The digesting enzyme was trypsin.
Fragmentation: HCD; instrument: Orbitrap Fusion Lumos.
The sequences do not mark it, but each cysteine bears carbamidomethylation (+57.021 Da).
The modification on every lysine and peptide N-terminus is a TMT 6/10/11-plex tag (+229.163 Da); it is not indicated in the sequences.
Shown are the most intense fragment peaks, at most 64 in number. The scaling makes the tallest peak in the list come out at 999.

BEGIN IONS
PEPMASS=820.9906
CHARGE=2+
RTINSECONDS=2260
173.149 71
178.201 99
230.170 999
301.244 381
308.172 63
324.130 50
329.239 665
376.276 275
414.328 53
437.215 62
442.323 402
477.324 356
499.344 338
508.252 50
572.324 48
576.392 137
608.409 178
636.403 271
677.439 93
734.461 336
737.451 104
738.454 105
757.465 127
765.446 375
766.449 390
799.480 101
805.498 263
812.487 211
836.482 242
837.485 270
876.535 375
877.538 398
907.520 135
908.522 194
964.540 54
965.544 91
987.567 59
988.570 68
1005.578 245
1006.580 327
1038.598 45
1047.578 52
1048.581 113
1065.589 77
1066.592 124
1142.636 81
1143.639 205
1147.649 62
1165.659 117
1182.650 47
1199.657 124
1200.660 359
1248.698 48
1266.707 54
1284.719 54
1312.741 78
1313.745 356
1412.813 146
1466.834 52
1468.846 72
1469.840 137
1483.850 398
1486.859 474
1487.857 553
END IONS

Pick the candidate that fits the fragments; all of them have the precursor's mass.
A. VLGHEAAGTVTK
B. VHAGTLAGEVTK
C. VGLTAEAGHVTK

Which one? A, VLGHEAAGTVTK. Ion types: b and y; matched: 20 for A, 6 for B and 8 for C.

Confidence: 0.99
Matched peaks: 230.170 is intact tag | 301.244 is a1 | 308.172 is internal LGH | 324.130 is internal GHE | 329.239 is b1 | 376.276 is y1 | 414.328 is a2 | 437.215 is internal LGHE | 442.323 is b2 | 477.324 is y2 | 499.344 is b3 | 576.392 is y3 | 608.409 is a4 | 636.403 is b4 | 677.439 is y4 | 734.461 is y5 | 737.451 is a5 | 765.446 is b5 | 805.498 is y6 | 836.482 is b6 | 876.535 is y7 | 877.538 is y7 iso1 | 907.520 is b7 | 964.540 is b8 | 987.567 is y8-18 | 988.570 is y8-18 iso1 | 1005.578 is y8 | 1047.578 is b9-18 | 1065.589 is b9 | 1142.636 is y9 | 1199.657 is y10 | 1312.741 is y11